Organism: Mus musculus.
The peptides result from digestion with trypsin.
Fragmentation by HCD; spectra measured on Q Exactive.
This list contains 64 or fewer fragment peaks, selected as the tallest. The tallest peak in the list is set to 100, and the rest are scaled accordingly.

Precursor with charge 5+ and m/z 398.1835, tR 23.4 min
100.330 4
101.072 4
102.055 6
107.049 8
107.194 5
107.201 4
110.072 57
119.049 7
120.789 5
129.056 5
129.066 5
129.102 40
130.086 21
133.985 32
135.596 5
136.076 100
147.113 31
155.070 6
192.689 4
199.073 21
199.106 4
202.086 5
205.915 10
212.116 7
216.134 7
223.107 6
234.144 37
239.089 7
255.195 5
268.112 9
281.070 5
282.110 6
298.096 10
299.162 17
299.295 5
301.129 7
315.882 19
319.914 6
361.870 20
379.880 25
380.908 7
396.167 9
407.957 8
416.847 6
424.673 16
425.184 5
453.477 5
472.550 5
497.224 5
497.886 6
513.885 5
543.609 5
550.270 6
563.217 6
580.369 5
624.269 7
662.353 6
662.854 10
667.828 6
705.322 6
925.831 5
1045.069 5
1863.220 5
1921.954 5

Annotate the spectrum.
136.076 → imm Y
110.072 → imm H
129.102 → y1-H2O
234.144 → y2
147.113 → y1
130.086 → y1-NH3
424.673 → b8++
298.096 → b2
396.167 → b7++
301.129 → int YH
216.134 → y2-H2O
624.269 → b11++
282.110 → b5++
563.217 → b5
497.224 → b14+++
129.066 → int AG
101.072 → imm Q
199.106 → y3++

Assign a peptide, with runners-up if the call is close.
1. C[Carbamidomethyl]HAGHLN[Deamidated]GVYHQGGTYSK | fairly high